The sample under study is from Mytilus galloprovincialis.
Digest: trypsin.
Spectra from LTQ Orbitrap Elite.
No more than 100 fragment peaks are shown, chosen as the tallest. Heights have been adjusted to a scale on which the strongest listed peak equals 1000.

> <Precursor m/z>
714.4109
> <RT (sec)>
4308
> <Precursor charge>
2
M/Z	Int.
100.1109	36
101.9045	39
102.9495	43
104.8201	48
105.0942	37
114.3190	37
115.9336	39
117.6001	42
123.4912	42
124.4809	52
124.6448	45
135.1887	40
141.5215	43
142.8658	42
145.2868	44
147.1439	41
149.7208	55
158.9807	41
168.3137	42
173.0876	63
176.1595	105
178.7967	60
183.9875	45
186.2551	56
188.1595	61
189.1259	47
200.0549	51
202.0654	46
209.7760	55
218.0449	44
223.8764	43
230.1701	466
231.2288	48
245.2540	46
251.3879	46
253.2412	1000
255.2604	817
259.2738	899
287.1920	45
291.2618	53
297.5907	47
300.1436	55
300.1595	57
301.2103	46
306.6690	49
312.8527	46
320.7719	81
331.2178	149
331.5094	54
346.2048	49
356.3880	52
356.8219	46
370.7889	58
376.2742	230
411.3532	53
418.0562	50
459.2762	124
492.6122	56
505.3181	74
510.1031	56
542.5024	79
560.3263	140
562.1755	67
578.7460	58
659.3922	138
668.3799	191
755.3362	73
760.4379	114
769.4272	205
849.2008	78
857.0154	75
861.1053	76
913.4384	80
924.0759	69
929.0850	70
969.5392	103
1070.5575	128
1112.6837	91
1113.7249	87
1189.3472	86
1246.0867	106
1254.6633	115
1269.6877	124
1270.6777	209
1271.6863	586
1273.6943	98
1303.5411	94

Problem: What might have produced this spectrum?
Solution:
1. (tmt)-TQTVTYEK(tmt) (prob. 0.99)

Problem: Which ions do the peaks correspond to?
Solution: y1 = 376.2742 | y2 = 505.3181 | y3 = 668.3799 | y4 = 769.4272 | y6 = 969.5392 | b1 = 331.2178 | b2 = 459.2762 | b3 = 560.3263 | b4 = 659.3922 | b5 = 760.4379 | whole tag = 230.1701

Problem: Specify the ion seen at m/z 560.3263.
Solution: The signal at m/z 560.3263 corresponds to b3, namely the first 3 residues (TQT), charge 1+.